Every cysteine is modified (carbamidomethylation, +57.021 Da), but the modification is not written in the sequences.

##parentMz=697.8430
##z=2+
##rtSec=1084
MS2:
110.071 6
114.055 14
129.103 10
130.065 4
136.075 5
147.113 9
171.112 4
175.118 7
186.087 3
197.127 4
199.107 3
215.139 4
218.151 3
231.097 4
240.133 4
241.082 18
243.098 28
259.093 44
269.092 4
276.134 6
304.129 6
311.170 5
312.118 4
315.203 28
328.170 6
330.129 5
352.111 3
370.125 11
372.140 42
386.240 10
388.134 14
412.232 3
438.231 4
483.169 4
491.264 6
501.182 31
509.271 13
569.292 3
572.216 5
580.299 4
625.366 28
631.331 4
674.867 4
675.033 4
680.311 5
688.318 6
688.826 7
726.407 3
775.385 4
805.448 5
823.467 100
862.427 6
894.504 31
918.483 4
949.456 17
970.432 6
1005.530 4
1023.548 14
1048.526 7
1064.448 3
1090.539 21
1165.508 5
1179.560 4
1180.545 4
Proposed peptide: (ac)-AEEEAPTPAAAPAK - almost certain
Modified residues: acetylation on the N-terminus; Chemical formula: C60H95N15O23; Calculated monoisotopic mass: 1393.6725 Da; Precursor error: -0.8 ppm; Explained intensity: 73%; Neutral mass: 1393.671 Da; Stretches of unproven order: P8-A10
Fragment ions: b1 (114.055), y1-H2O (129.103), y1 (147.113), int PT-CO (171.112), int PT (199.107), y2 (218.151), int EE-CO (231.097), int PAA (240.133), int EE-H2O (241.082), b2 (243.098), int EE (259.093), int PAAA (311.170), int EEA-H2O (312.118), y3 (315.203), int EEA (330.129), int EEE-H2O (370.125), b3 (372.140), y4 (386.240), int EEE (388.134), y9^2 (412.232), int PTPAA (438.231), b4-H2O (483.169), b4 (501.182), int PTPAAA (509.271), b5 (572.216), y7 (625.366), y8 (726.407), y9 (823.467), y10 (894.504), y11-H2O (1005.530), y11 (1023.548)

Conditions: The analysed material came from Scophthalmus maximus. Sample conditions: material: liver lipid droplets; time: 48 hours post-injection; treatment: PBS injection (control). Proteins were digested with trypsin. For these measurements the instrument was Q Exactive HF and fragmentation was done by HCD.